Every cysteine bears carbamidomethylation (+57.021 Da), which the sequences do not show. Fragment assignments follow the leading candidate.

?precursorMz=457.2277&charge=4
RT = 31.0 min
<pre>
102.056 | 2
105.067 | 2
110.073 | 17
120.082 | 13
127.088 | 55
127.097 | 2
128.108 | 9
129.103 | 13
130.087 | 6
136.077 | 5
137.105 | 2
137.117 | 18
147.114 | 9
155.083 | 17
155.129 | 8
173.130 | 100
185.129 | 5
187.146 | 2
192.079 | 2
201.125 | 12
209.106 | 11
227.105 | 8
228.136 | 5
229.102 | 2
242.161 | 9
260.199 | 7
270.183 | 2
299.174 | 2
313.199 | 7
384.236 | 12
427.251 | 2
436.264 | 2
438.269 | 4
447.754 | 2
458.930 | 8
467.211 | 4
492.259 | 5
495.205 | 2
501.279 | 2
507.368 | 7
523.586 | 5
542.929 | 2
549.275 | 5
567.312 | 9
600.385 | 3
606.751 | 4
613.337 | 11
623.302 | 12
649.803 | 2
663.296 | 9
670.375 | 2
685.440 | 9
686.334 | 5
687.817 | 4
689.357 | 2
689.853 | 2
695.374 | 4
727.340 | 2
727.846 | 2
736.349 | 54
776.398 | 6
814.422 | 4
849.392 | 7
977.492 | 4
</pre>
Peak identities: immonium E 102.06 | immonium H 110.07 | internal GP-CO 127.09 | y1-H2O+ 129.10 | y1-NH3+ 130.09 | immonium Y 136.08 | y1+ 147.11 | internal GP 155.08 | a2+ 173.13 | b2+ 201.13 | internal PE 227.11 | y2+ 260.20 | internal PEMH 495.21 | y12+++ 523.59 | y4+ 549.28 | y9++ 623.30 | y5+ 686.33 | y10++ 687.82 | y11-H2O++ 727.34 | y11-H2O++ isotope 727.85 | y11++ 736.35 | b8+ 849.39 | b9+ 977.49
Sequence: SIGPPEMHKYHCELK (high)
Mods: only the fixed ones
Formula: C80H124N22O23S2
Calculated monoisotopic mass: 1824.8651 Da
Share of listed intensity explained: 62%
Residues whose order the peaks leave open: S1-I2, M7-H8, C12-E13

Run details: Material from Homo sapiens was analysed. The peptides come from proteins digested with trypsin. The spectra were recorded with HCD fragmentation.